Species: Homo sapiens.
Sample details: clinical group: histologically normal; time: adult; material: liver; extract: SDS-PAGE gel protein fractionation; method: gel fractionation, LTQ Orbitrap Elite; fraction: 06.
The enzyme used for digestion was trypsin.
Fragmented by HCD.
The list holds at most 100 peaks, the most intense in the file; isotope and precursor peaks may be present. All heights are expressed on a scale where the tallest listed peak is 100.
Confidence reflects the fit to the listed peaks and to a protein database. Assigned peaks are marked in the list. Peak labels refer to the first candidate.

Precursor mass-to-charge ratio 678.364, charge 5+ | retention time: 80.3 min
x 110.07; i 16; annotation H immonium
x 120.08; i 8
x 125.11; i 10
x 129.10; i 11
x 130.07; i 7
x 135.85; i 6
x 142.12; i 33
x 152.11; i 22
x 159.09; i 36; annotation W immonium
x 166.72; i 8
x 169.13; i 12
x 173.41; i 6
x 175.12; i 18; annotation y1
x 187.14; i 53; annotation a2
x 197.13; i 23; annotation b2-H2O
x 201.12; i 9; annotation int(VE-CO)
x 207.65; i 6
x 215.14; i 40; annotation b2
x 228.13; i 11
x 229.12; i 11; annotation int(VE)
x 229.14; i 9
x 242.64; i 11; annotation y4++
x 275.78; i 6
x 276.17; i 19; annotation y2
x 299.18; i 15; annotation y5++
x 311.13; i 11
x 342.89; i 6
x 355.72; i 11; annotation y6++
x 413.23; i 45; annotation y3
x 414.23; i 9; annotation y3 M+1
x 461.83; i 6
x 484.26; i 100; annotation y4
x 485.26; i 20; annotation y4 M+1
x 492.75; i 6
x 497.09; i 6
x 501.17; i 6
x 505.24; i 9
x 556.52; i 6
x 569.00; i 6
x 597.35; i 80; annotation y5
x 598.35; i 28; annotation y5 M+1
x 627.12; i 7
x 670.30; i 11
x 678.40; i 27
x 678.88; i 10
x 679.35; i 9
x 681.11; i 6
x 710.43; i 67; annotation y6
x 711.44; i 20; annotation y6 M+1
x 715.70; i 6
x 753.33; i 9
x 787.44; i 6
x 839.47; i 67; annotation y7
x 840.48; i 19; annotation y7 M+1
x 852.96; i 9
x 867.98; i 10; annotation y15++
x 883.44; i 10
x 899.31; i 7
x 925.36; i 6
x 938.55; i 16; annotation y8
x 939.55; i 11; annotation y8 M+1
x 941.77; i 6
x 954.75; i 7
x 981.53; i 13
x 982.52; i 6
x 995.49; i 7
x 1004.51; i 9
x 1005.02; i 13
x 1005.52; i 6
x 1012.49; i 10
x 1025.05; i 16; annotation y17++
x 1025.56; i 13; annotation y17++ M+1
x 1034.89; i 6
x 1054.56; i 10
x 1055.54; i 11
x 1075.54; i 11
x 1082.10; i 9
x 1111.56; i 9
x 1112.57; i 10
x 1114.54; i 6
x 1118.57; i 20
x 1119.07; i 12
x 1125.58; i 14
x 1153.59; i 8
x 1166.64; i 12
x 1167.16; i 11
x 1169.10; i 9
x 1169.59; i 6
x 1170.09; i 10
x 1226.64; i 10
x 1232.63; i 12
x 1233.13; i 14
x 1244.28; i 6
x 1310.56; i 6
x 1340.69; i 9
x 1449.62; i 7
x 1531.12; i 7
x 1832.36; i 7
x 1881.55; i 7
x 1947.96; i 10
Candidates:
- LTSGTTWHTAGLLWQLRPSDVEVELLAHTR	0.90
PTMs: none; Chemical formula: C152H239N43O45; Calculated mass: 3386.7735 Da; Backbone bonds with an ion: 11 of 29; Protein: Sarcosine dehydrogenase, mitochondrial (SARDH, Q9UL12); Location: 101-130; Organism: Homo sapiens